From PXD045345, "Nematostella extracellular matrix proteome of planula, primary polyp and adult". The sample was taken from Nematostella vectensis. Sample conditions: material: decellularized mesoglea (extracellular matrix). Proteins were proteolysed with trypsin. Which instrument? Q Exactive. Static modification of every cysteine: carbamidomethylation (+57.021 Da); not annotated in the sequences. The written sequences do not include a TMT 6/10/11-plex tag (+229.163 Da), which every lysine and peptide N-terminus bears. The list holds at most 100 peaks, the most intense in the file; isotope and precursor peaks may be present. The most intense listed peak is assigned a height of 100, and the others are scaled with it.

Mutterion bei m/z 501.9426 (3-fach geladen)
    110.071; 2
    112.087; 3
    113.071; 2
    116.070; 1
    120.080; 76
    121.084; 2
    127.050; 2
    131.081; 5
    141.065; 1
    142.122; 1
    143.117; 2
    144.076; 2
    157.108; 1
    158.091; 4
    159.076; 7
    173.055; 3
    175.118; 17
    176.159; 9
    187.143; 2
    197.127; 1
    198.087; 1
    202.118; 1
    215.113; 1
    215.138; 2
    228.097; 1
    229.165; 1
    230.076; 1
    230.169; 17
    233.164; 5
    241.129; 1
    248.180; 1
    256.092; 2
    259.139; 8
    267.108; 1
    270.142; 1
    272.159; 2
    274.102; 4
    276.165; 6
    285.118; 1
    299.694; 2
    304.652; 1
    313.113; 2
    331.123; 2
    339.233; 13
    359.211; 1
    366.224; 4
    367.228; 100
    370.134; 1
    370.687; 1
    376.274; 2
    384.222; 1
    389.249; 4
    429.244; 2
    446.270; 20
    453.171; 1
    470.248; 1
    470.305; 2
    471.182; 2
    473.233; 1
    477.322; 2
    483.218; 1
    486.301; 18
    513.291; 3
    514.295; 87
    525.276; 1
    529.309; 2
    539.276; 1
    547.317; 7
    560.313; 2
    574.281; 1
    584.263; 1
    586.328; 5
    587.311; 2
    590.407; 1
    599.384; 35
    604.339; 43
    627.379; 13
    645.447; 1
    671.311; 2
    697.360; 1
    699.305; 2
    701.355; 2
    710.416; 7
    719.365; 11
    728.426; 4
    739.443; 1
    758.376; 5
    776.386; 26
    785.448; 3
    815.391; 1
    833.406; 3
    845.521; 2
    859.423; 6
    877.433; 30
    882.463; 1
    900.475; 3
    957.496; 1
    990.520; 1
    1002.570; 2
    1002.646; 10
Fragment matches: 110.071: imm H, 112.087: imm R-17, 120.080: imm F, 121.084: imm F iso1, 131.081: internal-TG-28, 141.065: internal-TG-18, 157.108: y1-18, 158.091: y1-17, 159.076: internal-TG, 173.055: internal-GD, 175.118: y1, 187.143: internal-IT-28, 197.127: internal-IT-18, 215.138: internal-IT, 230.076: internal-GDG, 230.169: cleaved tag, 256.092: internal-TGD-18, 259.139: y2-17, 272.159: internal-ITG, 274.102: internal-TGD, 276.165: y2, 331.123: internal-TGDG, 339.233: a1, 367.228: b1, 384.222: b5-18(2+), 389.249: y3, 429.244: y4-17, 446.270: y4, 470.248: b7-18(2+), 486.301: a2, 514.295: b2, 529.309: y5-18, 547.317: y5, 586.328: y6-18, 587.311: y6-17, 599.384: a3, 604.339: y6, 627.379: b3, 701.355: y7-18, 710.416: b4-18, 719.365: y7, 728.426: b4, 758.376: y8-18, 776.386: y8, 785.448: b5, 859.423: y9-18, 877.433: y9, 882.463: b6-18, 900.475: b6, 957.496: b7, 990.520: y10
What it could be:
1. HFITGDGTGITR: confident
Modifications: only the fixed ones
Molecular formula: C63[13C]4H107N18[15N]O20
Intensity explained: 87%
Bonds covered: 11 of 11
Precursor neutral mass: 1502.806 Da